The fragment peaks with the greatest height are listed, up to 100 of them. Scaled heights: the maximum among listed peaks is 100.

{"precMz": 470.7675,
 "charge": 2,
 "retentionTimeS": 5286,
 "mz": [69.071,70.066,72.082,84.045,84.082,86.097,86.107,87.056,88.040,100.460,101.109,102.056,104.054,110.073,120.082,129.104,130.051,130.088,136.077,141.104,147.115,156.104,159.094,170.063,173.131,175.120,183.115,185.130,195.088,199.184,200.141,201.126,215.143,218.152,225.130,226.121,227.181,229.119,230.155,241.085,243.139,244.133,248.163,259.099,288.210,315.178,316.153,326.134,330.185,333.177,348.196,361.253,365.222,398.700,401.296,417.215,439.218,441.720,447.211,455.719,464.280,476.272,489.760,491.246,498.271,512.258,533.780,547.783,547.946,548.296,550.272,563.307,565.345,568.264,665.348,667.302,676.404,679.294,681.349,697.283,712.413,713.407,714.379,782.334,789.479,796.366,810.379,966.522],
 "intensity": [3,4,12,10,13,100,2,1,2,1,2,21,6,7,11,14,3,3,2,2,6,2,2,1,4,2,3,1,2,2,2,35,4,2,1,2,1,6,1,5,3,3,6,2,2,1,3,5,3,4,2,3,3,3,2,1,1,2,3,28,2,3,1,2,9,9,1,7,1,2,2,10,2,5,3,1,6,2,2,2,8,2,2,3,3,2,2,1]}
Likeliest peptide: DIFTVFAK (highly likely)
Molecular formula: C46H69N9O12
Theoretical neutral mass: 939.5066 Da
Mass error: +14.7 ppm
Matched intensity: 46%
Backbone bonds with an ion: 6 of 7
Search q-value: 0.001
From protein: Very long-chain specific acyl-CoA dehydrogenase, mitochondrial (ACADVL, P49748)
Protein's organism: Homo sapiens
Neutral mass: 939.520 Da
Annotated peaks: 147.12 is y1+, 218.15 is y2+, 365.22 is y3+, 464.28 is y4+, 565.35 is y5+, 712.41 is y6+, 229.12 is b2+, 129.10 is y1-H2O+, 130.09 is y1-NH3+, 200.14 is y2-H2O+, 88.04 is a1+, 201.13 is a2+, 348.20 is a3+, 72.08 is imm. V, 84.08 is imm. K-NH3, 86.10 is imm. L/I, 101.11 is imm. K, 120.08 is imm. F

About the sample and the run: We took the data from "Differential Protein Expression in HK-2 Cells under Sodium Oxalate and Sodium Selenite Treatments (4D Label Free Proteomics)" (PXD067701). Organism of origin: Homo sapiens. Sample details: strain: HK-2; material: cells; treatment: sodium oxalate. Protease: trypsin. These are HCD spectra acquired on Q Exactive.